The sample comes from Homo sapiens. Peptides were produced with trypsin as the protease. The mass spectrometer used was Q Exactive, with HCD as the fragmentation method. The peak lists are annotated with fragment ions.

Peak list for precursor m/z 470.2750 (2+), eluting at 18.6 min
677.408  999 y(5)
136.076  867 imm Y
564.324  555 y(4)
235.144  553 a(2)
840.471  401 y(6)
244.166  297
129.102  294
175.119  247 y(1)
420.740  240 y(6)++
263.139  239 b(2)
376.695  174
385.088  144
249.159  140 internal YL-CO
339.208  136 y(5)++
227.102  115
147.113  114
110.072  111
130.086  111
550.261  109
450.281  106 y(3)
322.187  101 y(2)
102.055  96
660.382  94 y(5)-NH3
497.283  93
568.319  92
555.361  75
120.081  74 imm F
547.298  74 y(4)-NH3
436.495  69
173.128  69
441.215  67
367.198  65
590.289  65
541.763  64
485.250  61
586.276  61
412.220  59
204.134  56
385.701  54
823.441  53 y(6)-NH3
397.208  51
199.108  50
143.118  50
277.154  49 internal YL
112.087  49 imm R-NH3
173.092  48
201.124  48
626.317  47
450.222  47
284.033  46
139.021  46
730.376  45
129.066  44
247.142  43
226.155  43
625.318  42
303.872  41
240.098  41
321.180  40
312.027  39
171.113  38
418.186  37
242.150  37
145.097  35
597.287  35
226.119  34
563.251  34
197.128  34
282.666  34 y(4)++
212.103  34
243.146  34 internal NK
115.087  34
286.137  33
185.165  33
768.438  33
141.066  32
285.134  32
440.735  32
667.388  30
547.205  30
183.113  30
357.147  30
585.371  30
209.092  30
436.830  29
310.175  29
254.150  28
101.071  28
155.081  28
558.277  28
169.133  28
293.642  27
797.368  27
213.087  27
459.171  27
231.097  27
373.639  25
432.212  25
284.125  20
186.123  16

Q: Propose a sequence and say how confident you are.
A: VYLNKFR
How sure: very high, 99%

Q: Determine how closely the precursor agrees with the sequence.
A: Calculation gives m/z 470.2742, hence an error of +1.8 ppm.

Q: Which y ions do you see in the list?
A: y1, y2, y3, y4, y5 and y6.